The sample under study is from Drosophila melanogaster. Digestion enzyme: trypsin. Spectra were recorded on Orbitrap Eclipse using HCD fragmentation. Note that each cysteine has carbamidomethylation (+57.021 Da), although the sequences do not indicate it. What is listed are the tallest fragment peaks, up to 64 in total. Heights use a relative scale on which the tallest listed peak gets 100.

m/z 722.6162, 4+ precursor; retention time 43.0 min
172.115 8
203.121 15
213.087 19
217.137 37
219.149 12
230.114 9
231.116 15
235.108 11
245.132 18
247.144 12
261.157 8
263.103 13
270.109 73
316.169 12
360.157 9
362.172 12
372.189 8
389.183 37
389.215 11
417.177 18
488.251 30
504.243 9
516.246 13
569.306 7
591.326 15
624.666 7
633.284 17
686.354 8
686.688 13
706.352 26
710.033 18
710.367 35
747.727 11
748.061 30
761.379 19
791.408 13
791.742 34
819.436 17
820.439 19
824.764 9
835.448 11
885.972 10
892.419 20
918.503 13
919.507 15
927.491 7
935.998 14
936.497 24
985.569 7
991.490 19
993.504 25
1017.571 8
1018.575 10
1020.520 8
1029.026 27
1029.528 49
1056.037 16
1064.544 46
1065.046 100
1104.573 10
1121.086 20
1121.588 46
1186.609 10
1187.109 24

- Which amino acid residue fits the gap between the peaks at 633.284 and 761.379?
  Between the peaks lies a gap of 128.095, matching lysine (K), for which the residue mass is 128.095.

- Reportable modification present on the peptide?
  No, none to report.

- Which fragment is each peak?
  y2 at 261.16 | y3 at 389.22 | y4 at 504.24 | y5 at 633.28 | y6 at 761.38 | y7 at 892.42 | y8 at 991.49 | y9 at 1104.57 | y16^2 at 936.00 | y17^2 at 993.50 | y18^2 at 1029.03 | y18^3 at 686.35 | y19^2 at 1064.54 | y19^3 at 710.03 | y20^2 at 1121.09 | y20^3 at 747.73 | y21^2 at 1186.61 | y21^3 at 791.41 | b3 at 270.11 | b4 at 417.18 | b5 at 516.25 | y3-17 at 372.19 | y18-17^2 at 1020.52 | y19-17^2 at 1056.04 | a4 at 389.18 | a5 at 488.25 | int MLA at 316.17 | int PDF at 360.16 | int DFV at 362.17 | y18^3 M+1 at 686.69 | y19^3 M+1 at 710.37 | y21^3 M+1 at 791.74 | y16^2 M+1 at 936.50 | y18^2 M+1 at 1029.53 | y19^2 M+1 at 1065.05 | y20^2 M+1 at 1121.59 | y21^2 M+1 at 1187.11

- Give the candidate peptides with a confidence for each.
  GPDFVMLAADTTHARSIIVMKEDQNK - 99%